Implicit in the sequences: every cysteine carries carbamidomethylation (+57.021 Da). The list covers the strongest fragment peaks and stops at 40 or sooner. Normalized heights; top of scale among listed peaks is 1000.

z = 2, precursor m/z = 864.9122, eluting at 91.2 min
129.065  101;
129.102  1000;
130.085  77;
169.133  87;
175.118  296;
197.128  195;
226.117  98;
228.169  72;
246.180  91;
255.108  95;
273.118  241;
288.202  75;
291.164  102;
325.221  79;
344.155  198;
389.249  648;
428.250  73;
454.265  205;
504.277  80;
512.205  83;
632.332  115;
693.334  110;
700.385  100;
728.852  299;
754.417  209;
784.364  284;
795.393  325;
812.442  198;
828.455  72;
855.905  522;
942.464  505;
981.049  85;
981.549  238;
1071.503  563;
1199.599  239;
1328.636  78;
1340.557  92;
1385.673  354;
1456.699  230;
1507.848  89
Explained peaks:
  175.118 y_1
  288.202 y_2
  389.249 y_3
  504.277 y_4
  632.332 y_5
  795.393 y_6
  942.464 y_7
  1071.503 y_8
  1199.599 y_9
  1328.636 y_10
  1385.673 y_11
  693.334 y_11++
  1456.699 y_12
  728.852 y_12++
  273.118 b_3
  344.155 b_4
  1340.557 b_12
  784.364 y_13-NH3++
  255.108 b_3-H2O
  512.205 b_6-H2O
  855.905 precursor-H2O++
  129.065 internal AG
Candidate peptides:
1. GSQAGEKEFYQDTIR, 99%
Mods: none
Formula: C74H113N21O27
Theoretical neutral mass: 1727.8115 Da
Error: -0.9 ppm
Bond coverage: 12 of 14
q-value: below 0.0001

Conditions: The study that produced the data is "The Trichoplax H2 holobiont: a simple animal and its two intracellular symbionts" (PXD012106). Source organism: Trichoplax sp. H2. Experimental condition: material: whole animals. Enzyme used for proteolysis: trypsin. Run on Q Exactive, fragmented with HCD.